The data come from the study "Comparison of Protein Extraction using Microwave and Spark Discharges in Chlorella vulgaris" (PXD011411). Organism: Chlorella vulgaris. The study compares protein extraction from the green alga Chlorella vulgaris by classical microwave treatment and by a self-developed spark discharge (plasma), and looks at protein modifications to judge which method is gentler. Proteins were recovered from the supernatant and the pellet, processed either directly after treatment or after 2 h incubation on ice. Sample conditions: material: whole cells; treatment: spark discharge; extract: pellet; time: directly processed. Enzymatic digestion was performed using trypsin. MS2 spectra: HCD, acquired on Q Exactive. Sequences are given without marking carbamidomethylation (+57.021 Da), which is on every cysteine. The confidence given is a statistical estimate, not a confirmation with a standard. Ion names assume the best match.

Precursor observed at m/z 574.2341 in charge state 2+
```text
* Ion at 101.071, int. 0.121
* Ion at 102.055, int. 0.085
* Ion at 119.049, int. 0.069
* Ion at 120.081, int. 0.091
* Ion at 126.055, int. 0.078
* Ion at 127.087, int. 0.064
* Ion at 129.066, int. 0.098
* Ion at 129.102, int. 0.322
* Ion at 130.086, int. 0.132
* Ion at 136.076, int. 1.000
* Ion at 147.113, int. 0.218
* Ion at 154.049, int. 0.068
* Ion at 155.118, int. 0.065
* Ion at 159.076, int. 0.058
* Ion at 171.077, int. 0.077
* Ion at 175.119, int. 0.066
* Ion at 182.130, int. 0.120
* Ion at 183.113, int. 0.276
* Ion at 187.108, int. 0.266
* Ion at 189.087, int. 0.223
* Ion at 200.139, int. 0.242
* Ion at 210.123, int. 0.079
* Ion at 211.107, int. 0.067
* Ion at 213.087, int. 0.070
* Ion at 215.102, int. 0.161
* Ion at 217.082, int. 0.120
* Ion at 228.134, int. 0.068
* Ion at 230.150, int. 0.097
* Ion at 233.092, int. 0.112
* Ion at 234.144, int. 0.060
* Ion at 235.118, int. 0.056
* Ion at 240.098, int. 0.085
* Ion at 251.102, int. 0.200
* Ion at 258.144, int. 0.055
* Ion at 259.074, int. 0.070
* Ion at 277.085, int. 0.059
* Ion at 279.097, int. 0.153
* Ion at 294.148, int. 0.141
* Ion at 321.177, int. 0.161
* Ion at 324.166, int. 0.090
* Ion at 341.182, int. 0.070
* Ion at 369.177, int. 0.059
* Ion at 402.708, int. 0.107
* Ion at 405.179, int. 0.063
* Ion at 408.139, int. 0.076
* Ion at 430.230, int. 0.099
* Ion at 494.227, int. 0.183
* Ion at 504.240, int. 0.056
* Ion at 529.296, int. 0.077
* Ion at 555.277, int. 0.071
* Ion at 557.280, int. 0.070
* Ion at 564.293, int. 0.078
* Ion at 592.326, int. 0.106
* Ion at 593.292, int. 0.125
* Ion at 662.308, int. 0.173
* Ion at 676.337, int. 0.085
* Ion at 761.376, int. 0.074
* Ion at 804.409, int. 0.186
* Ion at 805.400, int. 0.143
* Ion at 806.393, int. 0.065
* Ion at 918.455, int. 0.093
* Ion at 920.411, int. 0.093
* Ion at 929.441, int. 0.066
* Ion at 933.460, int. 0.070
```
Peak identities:
136.076  Y immonium
129.102  y1-H2O
147.113  y1
251.102  a2
494.227  y4
279.097  b2
294.148  y2
130.086  y1-NH3
593.292  y5
430.230  y4-CH4SO
230.150  y2-CH4SO
676.337  y6-CH4SO
102.055  E immonium
529.296  y5-CH4SO
408.139  b3
405.179  y3-H2O
Leading candidate: YDEM(ox)VAEM(ox)K (0.99)
Mods: oxidation on M4 and oxidation on M8; Precursor error: -3.2 ppm; Intensity explained: 39%; Bond coverage: 6 of 8; Protein: 14-3-3 domain-containing protein (D9Q98_001831, A0A9D4TVA7); Residues: 22-30; Neutral mass: 1146.454 Da; Residues the ladder does not order: Y1-D2, A6-E7